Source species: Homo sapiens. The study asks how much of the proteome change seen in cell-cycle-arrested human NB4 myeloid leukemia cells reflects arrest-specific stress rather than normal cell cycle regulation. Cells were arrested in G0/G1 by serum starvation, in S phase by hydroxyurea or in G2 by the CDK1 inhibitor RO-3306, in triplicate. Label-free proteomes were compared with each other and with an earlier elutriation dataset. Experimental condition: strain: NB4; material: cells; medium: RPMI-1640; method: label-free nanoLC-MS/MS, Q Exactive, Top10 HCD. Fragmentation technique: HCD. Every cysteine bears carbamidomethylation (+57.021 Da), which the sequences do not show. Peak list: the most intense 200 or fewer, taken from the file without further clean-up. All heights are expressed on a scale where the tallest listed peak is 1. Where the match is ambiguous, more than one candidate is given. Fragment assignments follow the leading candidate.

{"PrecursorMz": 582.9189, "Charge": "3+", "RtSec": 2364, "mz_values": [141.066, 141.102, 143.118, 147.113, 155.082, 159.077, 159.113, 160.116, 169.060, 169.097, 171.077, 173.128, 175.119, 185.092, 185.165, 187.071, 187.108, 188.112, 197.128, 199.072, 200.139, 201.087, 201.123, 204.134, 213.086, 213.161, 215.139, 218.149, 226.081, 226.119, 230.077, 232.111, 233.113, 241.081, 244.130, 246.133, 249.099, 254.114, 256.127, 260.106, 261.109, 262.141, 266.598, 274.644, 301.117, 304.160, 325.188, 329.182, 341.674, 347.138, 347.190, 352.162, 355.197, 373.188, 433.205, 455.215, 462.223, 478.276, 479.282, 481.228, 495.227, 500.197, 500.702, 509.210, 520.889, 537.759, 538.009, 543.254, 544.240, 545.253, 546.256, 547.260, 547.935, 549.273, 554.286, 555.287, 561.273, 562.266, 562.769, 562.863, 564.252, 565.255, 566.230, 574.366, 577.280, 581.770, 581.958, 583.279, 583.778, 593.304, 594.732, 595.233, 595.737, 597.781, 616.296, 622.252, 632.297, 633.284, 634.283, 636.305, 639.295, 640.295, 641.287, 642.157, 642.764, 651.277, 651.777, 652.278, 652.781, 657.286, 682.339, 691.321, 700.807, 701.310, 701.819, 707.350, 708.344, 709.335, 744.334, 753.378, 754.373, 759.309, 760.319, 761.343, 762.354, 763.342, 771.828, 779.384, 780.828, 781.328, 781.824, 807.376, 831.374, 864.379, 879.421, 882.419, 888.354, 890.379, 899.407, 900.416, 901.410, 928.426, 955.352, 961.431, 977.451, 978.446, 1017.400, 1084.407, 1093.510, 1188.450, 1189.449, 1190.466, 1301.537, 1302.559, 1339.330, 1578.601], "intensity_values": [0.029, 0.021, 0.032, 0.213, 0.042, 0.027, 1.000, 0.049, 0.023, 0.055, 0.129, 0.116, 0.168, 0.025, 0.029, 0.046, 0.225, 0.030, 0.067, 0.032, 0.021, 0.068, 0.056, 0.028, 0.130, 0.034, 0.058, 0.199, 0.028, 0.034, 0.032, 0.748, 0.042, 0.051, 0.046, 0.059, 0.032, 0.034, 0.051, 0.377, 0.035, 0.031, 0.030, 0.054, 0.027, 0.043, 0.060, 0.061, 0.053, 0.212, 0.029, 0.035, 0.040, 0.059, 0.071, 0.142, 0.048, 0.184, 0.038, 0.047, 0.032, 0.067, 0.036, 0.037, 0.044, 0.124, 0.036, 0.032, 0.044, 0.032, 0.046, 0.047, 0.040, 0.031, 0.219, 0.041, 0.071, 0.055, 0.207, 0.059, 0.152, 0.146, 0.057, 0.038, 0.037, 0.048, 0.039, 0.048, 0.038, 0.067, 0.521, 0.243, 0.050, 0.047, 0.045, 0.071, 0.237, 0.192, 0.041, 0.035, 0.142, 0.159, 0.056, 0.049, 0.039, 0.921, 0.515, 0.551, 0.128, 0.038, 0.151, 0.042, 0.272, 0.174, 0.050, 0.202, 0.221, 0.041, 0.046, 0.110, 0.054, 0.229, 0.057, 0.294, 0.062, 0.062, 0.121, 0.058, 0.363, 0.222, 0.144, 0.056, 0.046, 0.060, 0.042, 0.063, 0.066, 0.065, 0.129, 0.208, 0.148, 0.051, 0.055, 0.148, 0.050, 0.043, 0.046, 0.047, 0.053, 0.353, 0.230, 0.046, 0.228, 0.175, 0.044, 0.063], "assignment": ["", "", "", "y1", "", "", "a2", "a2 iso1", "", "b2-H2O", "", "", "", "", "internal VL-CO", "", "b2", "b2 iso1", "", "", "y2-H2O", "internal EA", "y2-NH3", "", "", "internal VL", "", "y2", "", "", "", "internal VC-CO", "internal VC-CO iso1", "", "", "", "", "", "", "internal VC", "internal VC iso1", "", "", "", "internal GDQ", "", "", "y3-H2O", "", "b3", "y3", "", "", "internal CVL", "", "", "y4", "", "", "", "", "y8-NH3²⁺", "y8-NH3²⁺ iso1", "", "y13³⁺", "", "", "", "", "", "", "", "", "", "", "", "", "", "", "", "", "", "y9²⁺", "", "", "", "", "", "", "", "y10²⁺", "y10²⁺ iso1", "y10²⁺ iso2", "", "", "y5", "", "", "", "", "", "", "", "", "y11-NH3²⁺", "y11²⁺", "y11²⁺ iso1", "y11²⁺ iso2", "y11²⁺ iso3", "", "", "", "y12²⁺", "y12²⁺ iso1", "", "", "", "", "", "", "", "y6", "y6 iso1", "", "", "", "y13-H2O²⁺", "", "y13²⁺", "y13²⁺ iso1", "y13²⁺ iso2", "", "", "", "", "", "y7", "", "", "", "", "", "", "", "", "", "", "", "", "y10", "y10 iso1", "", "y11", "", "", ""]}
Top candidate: SVCVLGDQQ(deam)HCDEAK
ID confidence: strong, 95%
Next best: SVCVLGDQ(deam)QHCDEAK (very weak, 5%)
Chemical formula: C69H111N21O28S2
From protein: Large ribosomal subunit protein uL1 (RPL10A, P62906)
Location: 64-78
Organism: Homo sapiens